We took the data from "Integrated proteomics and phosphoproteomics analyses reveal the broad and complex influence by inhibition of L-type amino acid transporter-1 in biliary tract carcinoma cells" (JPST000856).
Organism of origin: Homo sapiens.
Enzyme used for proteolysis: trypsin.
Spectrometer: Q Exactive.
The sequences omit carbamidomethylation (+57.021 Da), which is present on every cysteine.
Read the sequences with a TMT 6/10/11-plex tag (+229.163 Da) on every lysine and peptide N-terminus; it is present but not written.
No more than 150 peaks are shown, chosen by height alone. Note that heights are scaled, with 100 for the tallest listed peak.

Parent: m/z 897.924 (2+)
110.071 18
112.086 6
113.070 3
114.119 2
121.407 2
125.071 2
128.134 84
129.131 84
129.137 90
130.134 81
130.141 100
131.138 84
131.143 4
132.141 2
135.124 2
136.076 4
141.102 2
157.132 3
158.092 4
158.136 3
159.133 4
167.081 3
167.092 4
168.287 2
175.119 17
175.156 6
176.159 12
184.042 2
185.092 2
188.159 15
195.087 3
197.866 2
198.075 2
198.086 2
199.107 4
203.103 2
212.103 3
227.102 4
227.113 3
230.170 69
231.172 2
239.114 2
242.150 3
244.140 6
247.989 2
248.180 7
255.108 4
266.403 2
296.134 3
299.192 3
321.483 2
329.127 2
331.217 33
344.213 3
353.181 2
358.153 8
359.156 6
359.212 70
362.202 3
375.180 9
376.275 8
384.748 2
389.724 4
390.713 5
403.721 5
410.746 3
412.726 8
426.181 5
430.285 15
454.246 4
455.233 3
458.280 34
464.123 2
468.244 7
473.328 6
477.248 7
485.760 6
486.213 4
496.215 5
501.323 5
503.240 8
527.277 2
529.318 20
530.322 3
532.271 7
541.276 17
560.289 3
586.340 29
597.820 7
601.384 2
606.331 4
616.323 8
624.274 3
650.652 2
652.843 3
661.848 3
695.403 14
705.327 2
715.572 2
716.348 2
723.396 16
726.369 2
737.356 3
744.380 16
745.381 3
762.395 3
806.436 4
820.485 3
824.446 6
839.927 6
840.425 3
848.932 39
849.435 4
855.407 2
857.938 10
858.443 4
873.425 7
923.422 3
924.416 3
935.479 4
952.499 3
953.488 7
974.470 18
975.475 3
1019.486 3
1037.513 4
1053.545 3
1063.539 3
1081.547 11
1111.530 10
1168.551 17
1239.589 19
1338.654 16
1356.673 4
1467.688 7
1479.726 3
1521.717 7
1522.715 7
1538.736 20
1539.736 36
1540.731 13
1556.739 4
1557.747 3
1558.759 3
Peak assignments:
m/z 175.119: y1 +R
m/z 359.212: b1 +E
m/z 458.280: b2 +V
m/z 529.318: b3 +A
m/z 586.340: b4 +G
m/z 723.396: b5 +H
m/z 824.446: b6 +T
m/z 412.726: b6^2+
m/z 953.488: b7 +E
m/z 477.248: b7^2+
m/z 1081.547: b8 +Q
m/z 541.276: b8^2+
m/z 597.820: b9^2+ +L
m/z 661.848: b10^2+ +Q
m/z 158.092: y1-NH3
m/z 244.140: y2-H3PO4
m/z 375.180: y3-H3PO4
m/z 503.240: y4-H3PO4
m/z 616.323: y5-H3PO4
m/z 744.380: y6-H3PO4
m/z 873.425: y7-H3PO4
m/z 974.470: y8-H3PO4
m/z 1111.530: y9-H3PO4
m/z 1168.551: y10-H3PO4
m/z 1239.589: y11-H3PO4
m/z 1338.654: y12-H3PO4
m/z 806.436: b6-H2O
m/z 403.721: b6-H2O^2+
m/z 935.479: b7-H2O
m/z 468.244: b7-H2O^2+
m/z 1063.539: b8-H2O
m/z 532.271: b8-H2O^2+
m/z 652.843: b10-H2O^2+
m/z 331.217: a1
m/z 430.285: a2
m/z 501.323: a3
m/z 695.403: a5
m/z 1053.545: a8
m/z 848.932: precursor-H3PO4^2+
m/z 167.092: internal GH-CO
m/z 195.087: internal GH
m/z 239.114: internal HT
m/z 242.150: internal QL
m/z 296.134: internal GHT
m/z 359.156: internal TEQ
m/z 496.215: internal HTEQ
m/z 110.071: H immonium
m/z 112.086: R-NH3 immonium
m/z 230.170: intact tag
m/z 128.134: reporter
m/z 129.131: reporter
m/z 129.137: reporter
m/z 130.134: reporter
m/z 130.141: reporter
m/z 131.138: reporter
m/z 131.143: reporter
m/z 132.141: reporter 13C
m/z 231.172: intact tag 13C
m/z 530.322: b3 13C
m/z 745.381: y6-H3PO4 13C
m/z 849.435: precursor-H3PO4^2+ 13C
m/z 975.475: y8-H3PO4 13C
Candidate sequences:
1. EVAGHTEQLQMS[+79.9663]R, probability 0.99
Monoisotopic mass: 1793.8334 Da | Share of listed intensity explained: 77% | Bond coverage: 11 of 12 | Source protein: Keratin, type I cytoskeletal 19 (KRT19, P08727) | Neutral mass: 1793.833 Da | Order not shown by the fragments: M11-S12